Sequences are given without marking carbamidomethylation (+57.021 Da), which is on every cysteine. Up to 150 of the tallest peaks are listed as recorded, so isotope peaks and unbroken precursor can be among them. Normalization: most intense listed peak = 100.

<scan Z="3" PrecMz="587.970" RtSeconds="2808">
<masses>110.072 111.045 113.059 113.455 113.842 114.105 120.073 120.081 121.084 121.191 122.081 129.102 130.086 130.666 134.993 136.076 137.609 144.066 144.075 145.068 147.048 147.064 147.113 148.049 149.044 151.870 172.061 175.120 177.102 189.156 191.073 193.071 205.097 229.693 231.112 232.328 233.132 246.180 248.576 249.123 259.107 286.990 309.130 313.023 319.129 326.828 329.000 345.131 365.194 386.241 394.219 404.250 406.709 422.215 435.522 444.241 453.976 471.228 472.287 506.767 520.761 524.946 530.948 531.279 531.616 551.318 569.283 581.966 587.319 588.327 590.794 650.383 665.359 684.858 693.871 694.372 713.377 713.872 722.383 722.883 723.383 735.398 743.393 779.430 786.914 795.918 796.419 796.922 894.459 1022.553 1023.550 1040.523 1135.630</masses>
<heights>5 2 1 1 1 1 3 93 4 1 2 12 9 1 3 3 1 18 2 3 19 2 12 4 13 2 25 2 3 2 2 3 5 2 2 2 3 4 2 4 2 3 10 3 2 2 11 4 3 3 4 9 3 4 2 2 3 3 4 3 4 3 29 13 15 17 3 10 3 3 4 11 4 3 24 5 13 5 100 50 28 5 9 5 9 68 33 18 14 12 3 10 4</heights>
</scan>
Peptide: [Acetyl]-EFGGGHIKDEVFGTVK
Estimated confidence: 0.90
Backbone bonds with an ion: 13 of 15
Protein match: Twinfilin-1 (TWF1, Q12792)
Protein's organism: Homo sapiens
Observed mass: 1760.888 Da
Marked peaks: 147.113 -> y1, 246.180 -> y2, 404.250 -> y4, 551.318 -> y5, 650.383 -> y6, 779.430 -> y7, 894.459 -> y8, 1022.553 -> y9, 1135.630 -> y10, 665.359 -> y12^2+, 693.871 -> y13^2+, 722.383 -> y14^2+, 795.918 -> y15^2+, 530.948 -> y15^3+, 172.061 -> b1, 319.129 -> b2, 129.102 -> y1-18, 130.086 -> y1-17, 386.241 -> y4-18, 684.858 -> y13-18^2+, 713.377 -> y14-18^2+, 786.914 -> y15-18^2+, 144.066 -> a1, 581.966 -> p-18^3+, 177.102 -> FG-28 internal, 205.097 -> FG internal, 309.130 -> GGGH internal, 365.194 -> GGHI internal, 110.072 -> Imm-H, 120.081 -> Imm-F, 121.084 -> Imm-F isotope, 145.068 -> a1 isotope, 531.279 -> y15^3+ isotope, 531.616 -> y15^3+ 2nd isotope, 694.372 -> y13^2+ isotope, 722.883 -> y14^2+ isotope, 723.383 -> y14^2+ 2nd isotope, 796.419 -> y15^2+ isotope, 796.922 -> y15^2+ 2nd isotope, 1023.550 -> y9 isotope

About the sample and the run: The sample originates from Homo sapiens. The protein sample was treated with trypsin for digestion. The data were collected using HCD fragmentation.